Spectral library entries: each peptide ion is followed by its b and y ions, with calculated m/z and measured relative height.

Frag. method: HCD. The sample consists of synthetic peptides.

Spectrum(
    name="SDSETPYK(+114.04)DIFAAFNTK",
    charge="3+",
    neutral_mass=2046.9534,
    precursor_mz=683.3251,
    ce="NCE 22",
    peaks=[(147.113,0.02,"y1+"),(203.066,0.15,"b2+"),(248.160,0.02,"y2+"),(290.098,0.05,"b3+"),(326.177,0.01,"y6++"),(362.203,0.04,"y3+"),(399.711,0.20,"y7++"),(419.141,0.08,"b4+"),(456.253,0.03,"y8++"),(509.272,0.17,"y4+"),(511.725,0.02,"b8++"),(520.189,0.24,"b5+"),(569.238,0.24,"b9++"),(580.309,0.36,"y5+"),(625.780,0.15,"b10++"),(634.835,0.05,"y10++"),(651.346,0.62,"y6+"),(699.315,0.09,"b11++"),(716.367,0.03,"y11++"),(734.833,0.06,"b12++"),(764.893,0.55,"y12++"),(770.352,0.02,"b13++"),(798.414,1.00,"y7+"),(815.417,0.26,"y13++"),(879.938,0.04,"y14++"),(900.907,0.01,"b15++"),(911.499,0.04,"y8+"),(923.455,0.27,"y15++"),(980.968,0.02,"y16++"),(1022.443,0.02,"b8+"),(1026.526,0.07,"y9+"),(1137.469,0.26,"b9+"),(1250.554,0.11,"b10+")]
)

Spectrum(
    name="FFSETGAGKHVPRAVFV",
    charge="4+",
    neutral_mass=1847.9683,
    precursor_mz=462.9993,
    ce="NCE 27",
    peaks=[(118.086,1.00,"y1+"),(265.155,0.50,"y2+"),(295.144,0.80,"b2+"),(382.176,0.12,"b3+"),(413.244,0.08,"y12+++"),(435.260,0.07,"y4+"),(446.926,0.09,"y13+++"),(462.774,0.83,"y8++"),(518.951,0.29,"y15+++"),(528.948,0.59,"b15+++"),(531.754,0.11,"b10++"),(555.333,0.15,"y10++"),(567.974,0.28,"y16+++"),(577.970,0.24,"b16+++"),(581.288,0.09,"b11++"),(590.851,0.13,"y11++"),(591.361,0.13,"y5+"),(619.362,0.63,"y12++"),(669.886,0.99,"y13++"),(688.414,0.86,"y6+"),(734.407,0.31,"y14++"),(777.923,0.29,"y15++"),(787.482,0.12,"y7+"),(792.918,0.65,"b15++"),(924.541,0.14,"y8+")]
)

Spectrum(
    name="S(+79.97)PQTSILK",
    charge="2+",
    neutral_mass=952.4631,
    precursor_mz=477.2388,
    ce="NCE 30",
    peaks=[(147.113,0.43,"y1+"),(260.197,0.19,"y2+"),(373.281,0.04,"y3+"),(393.740,1.00,"y7++"),(460.313,0.10,"y4+"),(561.361,0.69,"y5+"),(689.419,0.31,"y6+"),(786.472,0.23,"y7+")]
)

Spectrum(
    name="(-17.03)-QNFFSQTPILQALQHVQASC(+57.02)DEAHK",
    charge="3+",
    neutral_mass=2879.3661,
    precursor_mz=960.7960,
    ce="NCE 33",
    peaks=[(147.113,0.09,"y1+"),(226.082,0.07,"b2+"),(284.172,0.22,"y2+"),(355.209,0.13,"y3+"),(373.151,1.00,"b3+"),(484.251,0.12,"y4+"),(520.219,0.24,"b4+"),(599.278,0.04,"y5+"),(607.251,0.18,"b5+"),(641.286,0.06,"y11++"),(759.309,0.04,"y6+"),(797.376,0.08,"y14++"),(836.357,0.14,"b7+"),(846.341,0.13,"y7+"),(861.405,0.04,"y15++"),(917.378,0.14,"y8+"),(917.947,0.09,"y16++"),(974.489,0.03,"y17++"),(1023.015,0.45,"y18++"),(1045.437,0.13,"y9+"),(1073.539,0.13,"y19++"),(1144.505,0.14,"y10+"),(1181.084,0.06,"y21++"),(1281.564,0.19,"y11+"),(1593.744,0.06,"y14+")]
)

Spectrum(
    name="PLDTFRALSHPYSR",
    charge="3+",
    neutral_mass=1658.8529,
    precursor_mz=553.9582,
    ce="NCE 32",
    peaks=[(175.119,0.11,"y1+"),(211.144,0.08,"b2+"),(261.637,0.15,"y4++"),(262.151,0.03,"y2+"),(326.171,0.04,"b3+"),(330.167,0.03,"y5++"),(365.698,0.01,"b6++"),(401.216,0.02,"b7++"),(425.214,0.05,"y3+"),(457.758,0.01,"b8++"),(522.267,0.51,"y4+"),(543.794,0.02,"y9++"),(569.804,0.06,"b10++"),(617.328,0.05,"y10++"),(659.326,0.06,"y5+"),(667.852,0.30,"y11++"),(725.365,1.00,"y12++"),(730.388,0.02,"b6+"),(746.358,0.04,"y6+"),(781.907,0.74,"y13++"),(859.442,0.02,"y7+"),(914.509,0.03,"b8+"),(930.479,0.02,"y8+"),(1001.541,0.10,"b9+"),(1138.600,0.05,"b10+")]
)

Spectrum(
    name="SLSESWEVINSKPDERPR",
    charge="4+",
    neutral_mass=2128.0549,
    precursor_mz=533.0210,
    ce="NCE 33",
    peaks=[(175.119,0.07,"y1+"),(201.123,0.53,"b2+"),(214.640,0.04,"y3++"),(272.172,0.08,"y2+"),(279.161,0.69,"y4++"),(288.155,0.06,"b3+"),(385.201,0.11,"y6++"),(404.555,0.02,"y10+++"),(428.273,0.05,"y3+"),(437.577,0.04,"y11+++"),(480.592,0.03,"y12+++"),(492.765,0.18,"y8++"),(504.230,0.01,"b5+"),(542.618,0.08,"y13+++"),(549.786,0.54,"y9++"),(557.315,0.23,"y4+"),(571.629,0.18,"y14+++"),(606.328,0.87,"y10++"),(614.643,0.03,"y15+++"),(643.654,0.10,"y16+++"),(655.862,0.80,"y11++"),(720.384,1.00,"y12++"),(769.395,0.14,"y6+"),(813.423,0.38,"y13++"),(856.939,0.78,"y14++"),(921.461,0.01,"y15++"),(1098.565,0.01,"y9+")]
)

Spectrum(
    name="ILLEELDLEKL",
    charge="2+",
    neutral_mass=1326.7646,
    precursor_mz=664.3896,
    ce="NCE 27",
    peaks=[(132.102,0.02,"y1+"),(227.175,0.65,"b2+"),(260.197,0.11,"y2+"),(340.259,0.08,"b3+"),(389.239,0.04,"y3+"),(469.302,0.04,"b4+"),(502.324,0.04,"y4+"),(551.306,0.13,"y9++"),(598.345,0.05,"b5+"),(598.842,0.01,"b10++"),(607.848,0.02,"y10++"),(617.350,0.09,"y5+"),(730.435,0.10,"y6+"),(826.456,0.06,"b7+"),(859.477,0.22,"y7+"),(939.540,0.03,"b8+"),(988.520,0.41,"y8+"),(1068.582,0.05,"b9+"),(1101.604,1.00,"y9+"),(1196.677,0.02,"b10+"),(1214.688,0.17,"y10+")]
)

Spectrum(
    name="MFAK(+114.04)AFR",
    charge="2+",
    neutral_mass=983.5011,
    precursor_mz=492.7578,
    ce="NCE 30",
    peaks=[(175.119,0.09,"y1+"),(279.116,0.19,"b2+"),(318.185,0.02,"y4++"),(322.187,0.08,"y2+"),(350.153,0.05,"b3+"),(353.703,0.09,"y5++"),(393.224,0.18,"y3+"),(427.238,0.17,"y6++"),(635.362,0.26,"y4+"),(706.399,1.00,"y5+"),(853.468,0.41,"y6+")]
)

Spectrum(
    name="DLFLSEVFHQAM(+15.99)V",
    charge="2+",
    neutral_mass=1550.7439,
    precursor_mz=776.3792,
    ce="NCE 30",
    peaks=[(118.086,0.01,"y1+"),(229.118,0.67,"b2+"),(265.122,0.26,"y2+"),(336.159,0.03,"y3+"),(376.187,1.00,"b3+"),(464.217,0.06,"y4+"),(489.271,0.16,"b4+"),(576.303,0.09,"b5+"),(588.790,0.01,"y10++"),(601.276,0.25,"y5+"),(608.803,0.02,"b10++"),(644.322,0.04,"b11++"),(662.324,0.03,"y11++"),(705.345,0.05,"b6+"),(748.345,0.27,"y6+"),(804.414,0.04,"b7+"),(847.413,0.19,"y7+"),(976.456,0.19,"y8+"),(1063.488,0.71,"y9+"),(1088.541,0.04,"b9+"),(1176.572,0.28,"y10+"),(1216.600,0.06,"b10+"),(1287.637,0.12,"b11+"),(1323.640,0.06,"y11+")]
)

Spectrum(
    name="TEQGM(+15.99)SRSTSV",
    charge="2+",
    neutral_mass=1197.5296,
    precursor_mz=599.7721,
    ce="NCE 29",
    peaks=[(118.086,0.08,"y1+"),(205.118,0.38,"y2+"),(231.098,0.75,"b2+"),(359.156,0.15,"b3+"),(484.727,0.38,"y9++"),(541.233,0.05,"b10++"),(549.299,0.05,"y5+"),(636.331,0.28,"y6+"),(783.367,0.14,"y7+"),(806.346,0.10,"b7+"),(840.388,1.00,"y8+"),(968.447,0.98,"y9+"),(994.426,0.19,"b9+"),(1081.458,0.05,"b10+")]
)

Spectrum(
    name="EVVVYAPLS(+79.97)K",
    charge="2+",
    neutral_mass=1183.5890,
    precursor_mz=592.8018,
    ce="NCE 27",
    peaks=[(147.113,0.04,"y1+"),(229.118,0.78,"b2+"),(314.111,0.04,"y2+"),(328.187,0.55,"b3+"),(379.678,0.01,"y6++"),(427.195,0.01,"y3+"),(427.255,0.17,"b4+"),(429.212,0.04,"y7++"),(478.746,0.03,"y8++"),(524.248,0.56,"y4+"),(590.318,0.03,"b5+"),(595.285,0.54,"y5+"),(758.348,1.00,"y6+"),(857.417,0.55,"y7+"),(956.485,0.43,"y8+"),(1038.491,0.02,"b9+")]
)

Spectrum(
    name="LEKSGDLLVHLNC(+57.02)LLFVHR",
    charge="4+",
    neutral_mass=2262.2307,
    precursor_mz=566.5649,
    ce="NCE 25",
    peaks=[(175.119,0.06,"y1+"),(206.127,0.02,"y3++"),(243.134,0.08,"b2+"),(279.661,0.21,"y4++"),(312.178,0.12,"y2+"),(336.203,0.06,"y5++"),(411.246,0.30,"y3+"),(428.742,0.03,"b8++"),(436.905,0.04,"y10+++"),(469.927,0.02,"y11+++"),(478.277,0.07,"b9++"),(493.926,0.18,"b13+++"),(531.620,0.06,"b14+++"),(545.317,0.15,"y13+++"),(546.806,0.02,"b10++"),(558.315,1.00,"y4+"),(569.315,0.03,"b15+++"),(586.324,0.08,"y9++"),(603.348,0.03,"b11++"),(630.309,0.05,"b6+"),(631.677,0.11,"y16+++"),(654.853,0.18,"y10++"),(660.370,0.14,"b12++"),(671.399,0.38,"y5+"),(674.375,0.34,"y17+++"),(697.047,0.03,"b18+++"),(704.388,0.08,"y11++"),(717.389,0.07,"y18+++"),(740.385,0.94,"b13++"),(743.393,0.06,"b7+"),(796.927,0.56,"b14++"),(853.469,0.35,"b15++"),(856.477,0.06,"b8+"),(927.003,0.06,"b16++"),(947.012,0.04,"y16++"),(955.546,0.03,"b9+")]
)

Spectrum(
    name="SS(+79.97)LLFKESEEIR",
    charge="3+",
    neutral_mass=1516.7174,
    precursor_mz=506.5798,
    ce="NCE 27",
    peaks=[(175.119,0.11,"y1+"),(255.038,0.08,"b2+"),(288.203,0.24,"y2+"),(368.122,0.03,"b3+"),(417.246,0.14,"y3+"),(445.733,0.25,"y7++"),(519.267,0.83,"y8++"),(546.288,0.14,"y4+"),(575.809,1.00,"y9++"),(632.351,0.26,"y10++"),(633.320,0.36,"y5+"),(762.363,0.38,"y6+"),(890.458,0.16,"y7+"),(1037.526,0.07,"y8+")]
)